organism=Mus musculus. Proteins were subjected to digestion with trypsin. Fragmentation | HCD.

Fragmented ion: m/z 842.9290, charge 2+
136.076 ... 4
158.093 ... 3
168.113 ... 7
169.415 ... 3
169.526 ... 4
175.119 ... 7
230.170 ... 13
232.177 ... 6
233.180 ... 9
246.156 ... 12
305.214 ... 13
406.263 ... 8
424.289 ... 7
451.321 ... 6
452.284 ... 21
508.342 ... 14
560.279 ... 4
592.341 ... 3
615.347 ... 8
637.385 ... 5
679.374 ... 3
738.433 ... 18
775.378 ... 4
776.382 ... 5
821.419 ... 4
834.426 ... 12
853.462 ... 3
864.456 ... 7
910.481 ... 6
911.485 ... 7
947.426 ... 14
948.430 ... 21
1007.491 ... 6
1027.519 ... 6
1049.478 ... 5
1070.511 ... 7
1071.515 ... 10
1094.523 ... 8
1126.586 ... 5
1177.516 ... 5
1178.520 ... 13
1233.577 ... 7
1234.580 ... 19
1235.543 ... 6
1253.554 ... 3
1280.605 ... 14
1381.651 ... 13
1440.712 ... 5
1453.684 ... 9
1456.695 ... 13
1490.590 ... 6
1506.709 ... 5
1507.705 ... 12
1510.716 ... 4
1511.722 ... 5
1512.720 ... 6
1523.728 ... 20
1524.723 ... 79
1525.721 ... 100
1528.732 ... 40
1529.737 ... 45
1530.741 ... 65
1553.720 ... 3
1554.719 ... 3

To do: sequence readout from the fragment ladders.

The precursor ion at m/z 842.9290 carries charge 2+, so its neutral mass is 1683.843 Da.

Series: y; read from: C-terminus; start: water plus a proton (19.018):
y1 451.321: +432.303 = K(+304.21)
y2 508.342: +57.021 = G
y3 637.385: +129.043 = E
y4 738.433: +101.048 = T
y5 853.462: +115.029 = D
y6 910.481: +57.019 = G
y7 1070.511: +160.030 = C(+57.02)
y8 1233.577: +163.066 = Y
The whole peptide (MH+) lies 451.27 above the last y ion, matching F with the terminal +304.21

The b ladder begins at 1.007 (a proton) and is read from the N-terminus:
b1 452.284: +451.277 = F with the terminal +304.21
b2 615.347: +163.063 = Y
b3 775.378: +160.031 = C(+57.02)
b5 947.426: +172.048 = a mass that would fit D + G
b7 1177.516: +230.090 = a mass that would fit E + T, or M + V
Gap between the last b ion and the whole peptide (MH+, less water): 489.32 = a mass that would fit G + K(+304.21)

The matched peptide is [TMTpro]-FYC[Carbamidomethyl]GDTEGK[TMTpro], calculated mass 1683.842 Da.

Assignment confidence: 0.99
Assignments: 452.284 = b(1), 738.433 = y(4), 508.342 = y(2), 947.426 = b(5), 305.214 = tag ion, 615.347 = b(2), 424.289 = a(1), 1233.577 = y(8), 1070.511 = y(7), 451.321 = y(1), 910.481 = y(6), 1177.516 = b(7), 637.385 = y(3), 775.378 = b(3), 136.076 = immonium Y, 853.462 = y(5)